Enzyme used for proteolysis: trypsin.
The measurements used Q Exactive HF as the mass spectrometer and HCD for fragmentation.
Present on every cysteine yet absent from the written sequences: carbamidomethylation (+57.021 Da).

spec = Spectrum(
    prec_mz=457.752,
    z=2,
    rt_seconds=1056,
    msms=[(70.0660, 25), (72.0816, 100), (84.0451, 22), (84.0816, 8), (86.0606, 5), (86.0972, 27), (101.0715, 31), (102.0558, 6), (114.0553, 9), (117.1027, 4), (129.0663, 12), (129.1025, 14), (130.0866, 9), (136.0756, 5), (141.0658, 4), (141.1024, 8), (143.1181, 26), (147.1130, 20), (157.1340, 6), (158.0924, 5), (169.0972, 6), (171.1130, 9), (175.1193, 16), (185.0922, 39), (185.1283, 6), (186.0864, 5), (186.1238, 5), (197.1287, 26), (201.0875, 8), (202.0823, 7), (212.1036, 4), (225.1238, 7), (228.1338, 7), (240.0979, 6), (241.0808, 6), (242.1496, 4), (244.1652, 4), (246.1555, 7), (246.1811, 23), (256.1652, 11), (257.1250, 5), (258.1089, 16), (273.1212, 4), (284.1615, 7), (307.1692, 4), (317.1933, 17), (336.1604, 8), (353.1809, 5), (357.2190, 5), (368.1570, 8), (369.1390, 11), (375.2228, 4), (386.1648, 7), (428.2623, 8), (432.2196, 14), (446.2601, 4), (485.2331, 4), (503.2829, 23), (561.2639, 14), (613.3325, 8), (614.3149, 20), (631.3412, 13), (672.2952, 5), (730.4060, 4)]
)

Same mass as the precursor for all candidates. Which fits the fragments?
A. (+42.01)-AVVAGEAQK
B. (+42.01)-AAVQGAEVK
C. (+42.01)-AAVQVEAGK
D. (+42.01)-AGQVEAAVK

B

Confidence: 99%
Interpreted peaks:
147.1130	y1
246.1811	y2
375.2228	y3
446.2601	y4
503.2829	y5
631.3412	y6
730.4060	y7
114.0553	b1
185.0922	b2
284.1615	b3
129.1025	y1-H2O
130.0866	y1-NH3
613.3325	y6-H2O
614.3149	y6-NH3
307.1692	y6-H2O++
86.0606	a1
256.1652	a3
240.0979	internal-GAE-H2O
257.1250	internal-QGA
258.1089	internal-GAE
386.1648	internal-QGAE
72.0816	Imm-V
84.0451	Imm-E-H2O
84.0816	Imm-K-NH3
101.0715	Imm-Q
102.0558	Imm-E